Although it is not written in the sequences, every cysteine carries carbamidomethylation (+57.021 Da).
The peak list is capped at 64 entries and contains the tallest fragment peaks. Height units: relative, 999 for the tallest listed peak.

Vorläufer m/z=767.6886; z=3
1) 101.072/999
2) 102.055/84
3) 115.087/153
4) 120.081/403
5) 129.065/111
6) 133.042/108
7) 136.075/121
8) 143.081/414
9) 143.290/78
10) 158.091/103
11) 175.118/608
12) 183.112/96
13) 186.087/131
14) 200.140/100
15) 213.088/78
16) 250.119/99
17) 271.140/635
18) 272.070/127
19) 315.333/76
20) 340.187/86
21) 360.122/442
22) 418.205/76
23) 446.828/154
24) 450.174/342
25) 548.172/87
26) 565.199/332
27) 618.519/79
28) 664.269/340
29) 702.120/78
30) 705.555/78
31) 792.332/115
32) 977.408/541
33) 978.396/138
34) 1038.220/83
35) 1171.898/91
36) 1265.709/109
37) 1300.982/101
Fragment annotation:
175.118 → y1 +R
450.174 → y3 +CD
565.199 → y4 +D
664.269 → y5 +V
792.332 → y6 +Q
977.408 → y8 +GQ
143.081 → b2 +AA
271.140 → b3 +Q
158.091 → y1-NH3
548.172 → y4-NH3
115.087 → a2
186.087 → int GQ
213.088 → int PD
340.187 → int PLE
360.122 → int PDM(ox)
101.072 → Imm-Q
102.055 → Imm-E
133.042 → Imm-C(cam)
Top hit: AAQLPDM(ox)PLEELGQQVDCDR, 90%
PTMs: oxidation on M7; Calculated monoisotopic mass: 2300.0413 Da; Mass error: +1.2 ppm; Bond coverage: 8 of 19; Residues the ladder does not order: L4-L12, G13-Q14, C18-D19

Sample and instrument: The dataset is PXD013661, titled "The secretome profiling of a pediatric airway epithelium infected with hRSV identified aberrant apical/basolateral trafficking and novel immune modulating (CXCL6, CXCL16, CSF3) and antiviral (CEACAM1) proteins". Derived from Homo sapiens. Sample details: material: well-differentiated pediatric bronchial epithelial cell culture secretome; time: 96 hours post-infection. Digestion was done with trypsin. Spectra from Q Exactive, fragmentation method HCD.